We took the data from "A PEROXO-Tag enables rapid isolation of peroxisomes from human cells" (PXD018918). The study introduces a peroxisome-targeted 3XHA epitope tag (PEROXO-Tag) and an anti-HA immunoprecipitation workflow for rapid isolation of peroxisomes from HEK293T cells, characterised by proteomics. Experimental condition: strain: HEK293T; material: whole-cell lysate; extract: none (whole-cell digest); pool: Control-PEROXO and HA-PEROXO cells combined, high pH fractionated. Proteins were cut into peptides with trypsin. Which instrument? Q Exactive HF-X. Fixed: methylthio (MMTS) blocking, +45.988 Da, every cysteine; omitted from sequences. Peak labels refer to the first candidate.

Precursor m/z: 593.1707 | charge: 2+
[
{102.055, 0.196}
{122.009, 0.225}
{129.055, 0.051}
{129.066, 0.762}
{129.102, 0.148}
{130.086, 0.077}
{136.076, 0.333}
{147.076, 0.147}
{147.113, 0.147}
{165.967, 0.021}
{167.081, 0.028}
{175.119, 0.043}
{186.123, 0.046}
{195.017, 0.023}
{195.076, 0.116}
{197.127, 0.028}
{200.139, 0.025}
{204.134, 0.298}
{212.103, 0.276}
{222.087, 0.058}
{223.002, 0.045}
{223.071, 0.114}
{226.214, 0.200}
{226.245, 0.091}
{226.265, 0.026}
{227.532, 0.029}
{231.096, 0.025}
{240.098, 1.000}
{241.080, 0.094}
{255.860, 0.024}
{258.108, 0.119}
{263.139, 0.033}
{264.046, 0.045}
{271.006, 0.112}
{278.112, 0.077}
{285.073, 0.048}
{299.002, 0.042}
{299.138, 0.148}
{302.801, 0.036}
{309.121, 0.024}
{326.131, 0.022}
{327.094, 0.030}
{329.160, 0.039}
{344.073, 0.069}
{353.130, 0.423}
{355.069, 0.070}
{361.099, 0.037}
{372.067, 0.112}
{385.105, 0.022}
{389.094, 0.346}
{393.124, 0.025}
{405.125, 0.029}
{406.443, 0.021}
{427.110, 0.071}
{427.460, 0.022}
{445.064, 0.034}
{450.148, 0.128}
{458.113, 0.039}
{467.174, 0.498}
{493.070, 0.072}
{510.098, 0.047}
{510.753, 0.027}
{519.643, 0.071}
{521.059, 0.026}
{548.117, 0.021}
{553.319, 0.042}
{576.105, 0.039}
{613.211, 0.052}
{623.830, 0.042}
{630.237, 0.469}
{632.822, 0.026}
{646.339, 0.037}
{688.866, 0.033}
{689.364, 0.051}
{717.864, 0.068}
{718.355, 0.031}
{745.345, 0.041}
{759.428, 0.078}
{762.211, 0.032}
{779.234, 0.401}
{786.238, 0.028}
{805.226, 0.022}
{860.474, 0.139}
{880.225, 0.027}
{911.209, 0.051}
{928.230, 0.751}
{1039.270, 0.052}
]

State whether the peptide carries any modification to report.
None.

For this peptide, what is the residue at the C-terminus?
Residue: lysine (K).

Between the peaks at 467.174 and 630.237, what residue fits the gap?
Gap of 163.063 observed, consistent with residue mass 163.063 for tyrosine (Y).

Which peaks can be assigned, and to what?
* 147.11 = y1 +K
* 204.13 = y2 +G
* 353.13 = y3 +C
* 467.17 = y4 +N
* 630.24 = y5 +Y
* 779.23 = y6 +C
* 928.23 = y7 +C
* 258.11 = b2 +EQ
* 129.10 = y1-H2O
* 130.09 = y1-NH3
* 186.12 = y2-H2O
* 450.15 = y4-NH3
* 613.21 = y5-NH3
* 762.21 = y6-NH3
* 911.21 = y7-NH3
* 1039.27 = y8-NH3
* 240.10 = b2-H2O
* 241.08 = b2-NH3
* 389.09 = b3-H2O
* 102.06 = a1
* 264.05 = internal-NC
* 271.01 = internal-CC-CO
* 278.11 = internal-YN
* 299.00 = internal-CC
* 427.11 = internal-CYN
* 576.11 = internal-CCYN
* 136.08 = immonium Y

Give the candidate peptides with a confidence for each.
EQCCYNCGK - 0.99

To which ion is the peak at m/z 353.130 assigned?
The peak at m/z 353.130 comes from y3, that is, the last 3 residues (CGK), charge 1+.

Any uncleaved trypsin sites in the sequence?
Missed cleavages: none.